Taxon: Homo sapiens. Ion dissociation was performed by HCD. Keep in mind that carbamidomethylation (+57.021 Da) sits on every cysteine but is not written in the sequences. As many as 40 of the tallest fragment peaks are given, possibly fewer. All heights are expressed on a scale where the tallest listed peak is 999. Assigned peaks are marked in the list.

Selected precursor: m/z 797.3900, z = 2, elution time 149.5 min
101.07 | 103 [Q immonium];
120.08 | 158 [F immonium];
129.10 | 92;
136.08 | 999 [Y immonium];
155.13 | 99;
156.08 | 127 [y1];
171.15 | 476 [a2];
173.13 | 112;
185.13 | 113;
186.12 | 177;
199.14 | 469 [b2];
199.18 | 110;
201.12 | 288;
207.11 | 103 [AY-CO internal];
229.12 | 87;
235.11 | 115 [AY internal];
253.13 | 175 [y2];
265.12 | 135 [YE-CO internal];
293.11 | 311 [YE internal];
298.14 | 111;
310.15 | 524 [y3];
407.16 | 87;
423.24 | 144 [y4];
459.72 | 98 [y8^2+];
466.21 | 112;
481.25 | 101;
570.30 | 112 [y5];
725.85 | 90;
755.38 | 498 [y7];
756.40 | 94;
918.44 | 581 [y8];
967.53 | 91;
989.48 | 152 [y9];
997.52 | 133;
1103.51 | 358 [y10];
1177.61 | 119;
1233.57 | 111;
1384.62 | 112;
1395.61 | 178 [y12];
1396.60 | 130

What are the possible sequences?
VVYENAYGQFIGPH
Conf.: very strong

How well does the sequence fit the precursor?
Calculated m/z: 797.3884; error: +1.9 ppm.

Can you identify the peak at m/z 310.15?
For m/z 310.15, the assignment is y3: the last 3 residues (GPH), charge 1+.

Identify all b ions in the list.
b2.